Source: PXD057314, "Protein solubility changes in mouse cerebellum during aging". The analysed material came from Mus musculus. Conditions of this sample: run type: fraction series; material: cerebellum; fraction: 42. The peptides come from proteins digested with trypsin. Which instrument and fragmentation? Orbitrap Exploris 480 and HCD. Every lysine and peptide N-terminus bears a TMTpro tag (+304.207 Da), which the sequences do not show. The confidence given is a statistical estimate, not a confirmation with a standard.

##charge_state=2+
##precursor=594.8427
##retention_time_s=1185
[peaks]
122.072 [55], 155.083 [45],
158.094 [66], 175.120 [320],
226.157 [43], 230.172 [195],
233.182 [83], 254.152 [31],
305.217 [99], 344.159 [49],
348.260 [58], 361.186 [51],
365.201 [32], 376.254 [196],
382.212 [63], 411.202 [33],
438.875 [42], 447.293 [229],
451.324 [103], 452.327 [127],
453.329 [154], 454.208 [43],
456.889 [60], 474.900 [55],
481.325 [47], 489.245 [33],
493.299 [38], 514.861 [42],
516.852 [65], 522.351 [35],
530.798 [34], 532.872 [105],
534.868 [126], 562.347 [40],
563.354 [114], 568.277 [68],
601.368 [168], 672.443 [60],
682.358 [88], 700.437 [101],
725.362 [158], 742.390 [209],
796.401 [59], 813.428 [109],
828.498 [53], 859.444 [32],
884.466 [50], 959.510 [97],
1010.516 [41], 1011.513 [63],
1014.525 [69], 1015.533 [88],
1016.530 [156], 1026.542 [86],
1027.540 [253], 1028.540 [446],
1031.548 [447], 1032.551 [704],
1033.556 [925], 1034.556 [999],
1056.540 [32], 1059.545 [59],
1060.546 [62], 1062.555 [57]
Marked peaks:
158.094,y1-NH3
175.120,y1
254.152,PGV internal
305.217,tag ion
344.159,y3-NH3
348.260,a1
361.186,y3
376.254,b1
382.212,PGVQ internal
447.293,b2
489.245,y4
568.277,PGVQGE internal
601.368,b4
672.443,a5
700.437,b5
725.362,y7-NH3
742.390,y7
796.401,y8-NH3
813.428,y8
828.498,b6
Suggested sequence: AAPGVQGER
Certainty: 99%
Mods: only the fixed ones
Formula: C44[13C]7H86N14[15N]2O16
Monoisotopic mass: 1187.6583 Da
Intensity explained: 25%
From protein: Proline-rich transmembrane protein 3 (Prrt3, Q6PE13)
Protein positions: 91-99
Species: Mus musculus
Neutral mass: 1187.671 Da
Order not shown by the fragments: P3-G4, G7-E8